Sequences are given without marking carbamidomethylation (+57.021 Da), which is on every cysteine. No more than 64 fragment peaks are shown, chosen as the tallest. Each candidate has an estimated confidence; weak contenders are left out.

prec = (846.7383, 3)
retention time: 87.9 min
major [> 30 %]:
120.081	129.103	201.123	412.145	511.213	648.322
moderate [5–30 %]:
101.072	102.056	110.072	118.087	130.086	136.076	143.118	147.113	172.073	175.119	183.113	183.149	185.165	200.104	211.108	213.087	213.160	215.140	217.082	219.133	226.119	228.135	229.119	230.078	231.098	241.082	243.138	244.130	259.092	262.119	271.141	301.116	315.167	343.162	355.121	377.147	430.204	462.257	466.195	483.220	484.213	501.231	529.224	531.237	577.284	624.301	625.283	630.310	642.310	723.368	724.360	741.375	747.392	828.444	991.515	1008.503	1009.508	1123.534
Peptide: EENGVLVLNDANFDNFVADKDTV, 0.99
PTMs: none
Matched intensity: 66%
Cleavages seen: 12 of 22
Neutral mass: 2537.193 Da
Order taken from the database: N3-V5, L8-F13, N15-F16, K20-D21
What each peak is: 120.081 imm. F, 648.322 y(6), 412.145 b(4)-H2O, 511.213 b(5)-H2O, 201.123 y(2)-H2O, 747.392 y(7), 577.284 y(5), 630.310 y(6)-H2O, 624.301 b(6)-H2O, 271.141 internal NGV, 230.078 internal ND, 185.165 internal VL-CO, 213.160 internal VL, 462.257 y(4), 301.116 internal ENG, 244.130 internal DK, 259.092 b(2), 343.162 internal LND, 355.121 b(3)-H2O, 102.056 a(1), 529.224 b(5), 625.283 b(6)-NH3, 642.310 b(6), 219.133 y(2), 377.147 internal NFD, 501.231 a(5), 241.082 b(2)-H2O, 231.098 a(2), 118.087 y(1), 228.135 internal LN, 1009.508 y(9) 13C, 1008.503 y(9), 1123.534 y(10), 741.375 b(7), 723.368 b(7)-H2O, 262.119 internal NF, 217.082 internal DT, 724.360 b(7)-NH3, 315.167 internal ADK, 172.073 internal NG

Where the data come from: The sample was prepared from Homo sapiens. Experimental condition: material: liver tissue; method: LC-MS/MS, Q Exactive HF. The experiment used HCD for fragmentation.